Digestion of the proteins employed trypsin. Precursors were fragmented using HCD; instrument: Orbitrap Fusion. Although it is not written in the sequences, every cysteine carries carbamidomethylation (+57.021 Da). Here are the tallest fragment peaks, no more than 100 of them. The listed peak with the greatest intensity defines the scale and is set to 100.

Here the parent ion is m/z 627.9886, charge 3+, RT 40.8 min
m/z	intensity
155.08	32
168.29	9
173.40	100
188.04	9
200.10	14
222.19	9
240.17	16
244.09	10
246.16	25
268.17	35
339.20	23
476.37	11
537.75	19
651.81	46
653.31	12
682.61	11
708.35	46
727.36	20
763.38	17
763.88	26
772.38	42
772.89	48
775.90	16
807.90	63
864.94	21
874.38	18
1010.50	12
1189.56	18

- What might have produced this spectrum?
  GPLAQILDSLM[Oxidation]TQHDAR - 99%

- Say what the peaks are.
  807.90 -> y14(2+) | 772.89 -> y13(2+)+i | 651.81 -> y11(2+) | 708.35 -> y12(2+) | 772.38 -> y13(2+) | 268.17 -> b3 | 155.08 -> b2 | 763.88 -> y13-17(2+) | 246.16 -> y2 | 339.20 -> b4 | 727.36 -> y6 | 537.75 -> y9(2+) | 874.38 -> y7 | 763.38 -> y13-18(2+) | 775.90 -> y14-64(2+) | 240.17 -> a3 | 200.10 -> internal AQ | 1010.50 -> y9-64

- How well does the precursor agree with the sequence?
  Using the theoretical m/z of 627.9878, one obtains an error of +1.3 ppm.